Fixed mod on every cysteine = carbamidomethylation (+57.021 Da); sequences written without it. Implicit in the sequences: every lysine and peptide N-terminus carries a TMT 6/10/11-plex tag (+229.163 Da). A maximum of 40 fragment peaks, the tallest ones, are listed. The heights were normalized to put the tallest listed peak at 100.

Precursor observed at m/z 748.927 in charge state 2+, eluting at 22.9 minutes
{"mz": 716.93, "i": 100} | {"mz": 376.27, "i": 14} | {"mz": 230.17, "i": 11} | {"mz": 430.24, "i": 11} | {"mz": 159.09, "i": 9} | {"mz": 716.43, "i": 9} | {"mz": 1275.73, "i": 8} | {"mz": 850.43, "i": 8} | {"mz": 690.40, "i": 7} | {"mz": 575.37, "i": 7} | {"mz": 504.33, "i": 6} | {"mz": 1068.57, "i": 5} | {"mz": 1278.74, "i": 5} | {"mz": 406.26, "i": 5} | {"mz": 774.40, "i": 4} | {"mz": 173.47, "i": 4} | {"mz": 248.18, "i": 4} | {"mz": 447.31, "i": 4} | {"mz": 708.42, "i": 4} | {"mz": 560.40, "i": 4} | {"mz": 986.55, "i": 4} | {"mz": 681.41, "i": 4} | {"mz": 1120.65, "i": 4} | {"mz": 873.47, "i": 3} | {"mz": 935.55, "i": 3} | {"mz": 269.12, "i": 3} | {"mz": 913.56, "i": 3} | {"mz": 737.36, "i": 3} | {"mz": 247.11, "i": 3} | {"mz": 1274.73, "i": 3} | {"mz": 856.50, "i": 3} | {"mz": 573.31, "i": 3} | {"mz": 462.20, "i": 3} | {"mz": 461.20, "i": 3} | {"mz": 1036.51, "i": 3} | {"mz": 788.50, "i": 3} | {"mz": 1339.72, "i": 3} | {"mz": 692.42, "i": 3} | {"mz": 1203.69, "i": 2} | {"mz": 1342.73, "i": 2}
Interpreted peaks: y1 = 376.27, y2 = 447.31, y3 = 560.40, y5 = 788.50, y8 = 1120.65, b5-CH4SO = 774.40, b6-CH4SO = 873.47, b7-CH4SO = 986.55, prec-CH4SO++ = 716.93, intact tag = 230.17
Possible identities: {"M[+15.9949]FNAEVLAK": 0.90}
Modified residues: oxidation on M1
Backbone bonds with an ion: 5 of 8
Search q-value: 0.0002
Source protein: Serine/threonine-protein phosphatase 2A activator (CTHT_0042360, G0SAI0)
Measured neutral mass: 1495.839 Da
Residues whose order the peaks leave open: F2-A4, E5-V6

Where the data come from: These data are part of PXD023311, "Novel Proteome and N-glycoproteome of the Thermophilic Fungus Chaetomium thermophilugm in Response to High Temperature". The sample was taken from Thermochaetoides thermophila. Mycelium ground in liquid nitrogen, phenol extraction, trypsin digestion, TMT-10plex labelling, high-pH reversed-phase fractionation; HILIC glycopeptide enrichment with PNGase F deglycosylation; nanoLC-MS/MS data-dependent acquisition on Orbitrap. Sample details: strain: CGMCC 3.17990; material: mycelium; medium: CCM medium; time: 3 days growth; temperature: 30, 50 and 55 °C mixed in one TMT set; fraction: 10. Digested with trypsin. Spectra were acquired by HCD fragmentation; the instrument was Q Exactive Plus.